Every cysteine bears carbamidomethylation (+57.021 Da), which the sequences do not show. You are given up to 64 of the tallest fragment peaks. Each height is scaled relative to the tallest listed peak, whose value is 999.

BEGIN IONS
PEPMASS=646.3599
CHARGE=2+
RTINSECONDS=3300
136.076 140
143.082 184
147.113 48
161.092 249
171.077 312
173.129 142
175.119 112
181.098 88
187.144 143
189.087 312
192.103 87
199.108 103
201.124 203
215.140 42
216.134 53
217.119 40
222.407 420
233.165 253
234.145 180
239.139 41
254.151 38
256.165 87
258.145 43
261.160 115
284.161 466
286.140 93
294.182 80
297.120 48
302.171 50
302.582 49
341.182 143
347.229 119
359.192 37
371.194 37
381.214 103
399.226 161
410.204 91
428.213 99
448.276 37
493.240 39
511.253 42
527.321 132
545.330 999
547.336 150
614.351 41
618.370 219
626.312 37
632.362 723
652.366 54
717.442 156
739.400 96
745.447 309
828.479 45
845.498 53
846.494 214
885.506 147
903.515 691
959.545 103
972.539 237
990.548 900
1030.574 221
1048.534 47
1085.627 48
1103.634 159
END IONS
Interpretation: STLSGTISPTLSK - near certain
Modified residues: none | Theoretical neutral mass: 1290.7031 Da | Mass error: +1.7 ppm | Share of listed intensity explained: 71% | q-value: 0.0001 | Measured neutral mass: 1290.705 Da | Residues whose order the peaks leave open: S1-T2
Peak assignments: 545.330 = y5 | 990.548 = y10 | 632.362 = y6 | 903.515 = y9 | 284.161 = b3-H2O | 189.087 = b2 | 171.077 = b2-H2O | 745.447 = y7 | 161.092 = a2 | 972.539 = y10-H2O | 846.494 = y8 | 201.124 = int(LS) | 234.145 = y2 | 399.226 = int(TISP) | 1103.634 = y11 | 885.506 = y9-H2O | 187.144 = int(TL-CO) | 173.129 = int(LS-CO) | 527.321 = y5-H2O | 347.229 = y3 | 199.108 = int(PT) | 428.213 = b5-H2O | 286.140 = int(SPT) | 181.098 = int(PT-H2O) | 216.134 = y2-H2O | 302.171 = b3 | 147.113 = y1 | 1085.627 = y11-H2O | 828.479 = y8-H2O | 258.145 = int(LSG) | 215.140 = int(TL) | 614.351 = y6-H2O | 217.119 = y2-NH3 | 359.192 = int(TLSG) | 448.276 = y4 | 371.194 = b4-H2O

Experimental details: This sample is of Cajanus cajan origin. Recorded for this sample: material: leaf. Digested with trypsin. Analysis was carried out on Q Exactive HF.